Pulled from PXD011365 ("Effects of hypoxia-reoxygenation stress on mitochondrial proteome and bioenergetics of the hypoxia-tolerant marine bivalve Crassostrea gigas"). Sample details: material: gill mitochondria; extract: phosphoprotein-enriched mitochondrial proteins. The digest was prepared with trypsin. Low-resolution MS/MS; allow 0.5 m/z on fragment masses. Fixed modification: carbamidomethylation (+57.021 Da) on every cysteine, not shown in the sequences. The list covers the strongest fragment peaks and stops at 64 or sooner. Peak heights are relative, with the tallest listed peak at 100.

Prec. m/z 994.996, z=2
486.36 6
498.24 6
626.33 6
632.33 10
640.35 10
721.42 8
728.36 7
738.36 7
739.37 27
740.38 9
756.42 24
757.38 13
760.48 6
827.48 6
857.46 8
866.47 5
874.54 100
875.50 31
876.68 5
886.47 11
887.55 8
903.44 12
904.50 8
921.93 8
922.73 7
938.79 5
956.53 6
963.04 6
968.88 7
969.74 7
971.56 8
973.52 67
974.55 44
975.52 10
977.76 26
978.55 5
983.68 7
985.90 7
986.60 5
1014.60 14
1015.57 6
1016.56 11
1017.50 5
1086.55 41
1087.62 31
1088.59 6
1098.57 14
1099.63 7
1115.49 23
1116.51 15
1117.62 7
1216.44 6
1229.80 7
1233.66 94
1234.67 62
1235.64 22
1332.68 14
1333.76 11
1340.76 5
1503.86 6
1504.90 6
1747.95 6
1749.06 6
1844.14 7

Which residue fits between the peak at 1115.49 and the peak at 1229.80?
For a gap of 114.31, the match is asparagine (N), with residue mass 114.04.

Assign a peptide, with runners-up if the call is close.
LQEDGNVFIVNQEENIK
Confidence in the match: very high

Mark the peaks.
y5 (632.33); y6 (760.48); y7 (874.54); y8 (973.52); y9 (1086.55); y10 (1233.66); y11 (1332.68); y13 (1503.86); y15 (1747.95); b7 (756.42); b8 (903.44); b9 (1016.56); b10 (1115.49); b11 (1229.80); y7-NH3 (857.46); y8-NH3 (956.53); b6-NH3 (640.35); b7-H2O (738.36); b7-NH3 (739.37); b8-NH3 (886.47); b10-NH3 (1098.57); b12-NH3 (1340.76); a7 (728.36); b7-NH3 isotope (740.38); b7 isotope (757.38); y7 isotope (875.50); b8 isotope (904.50); y8 isotope (974.55); b9 isotope (1017.50); y9 isotope (1087.62); b10-NH3 isotope (1099.63); b10 isotope (1116.51); y10 isotope (1234.67); y11 isotope (1333.76); y13 isotope (1504.90); y15 isotope (1749.06)

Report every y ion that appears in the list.
y5, y6, y7, y8, y9, y10, y11, y13 and y15.

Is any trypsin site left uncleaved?
No missed sites.

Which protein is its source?
Eukaryotic translation initiation factor 3 subunit K (CGI_10006122, K1PVQ8), residues 179 to 195.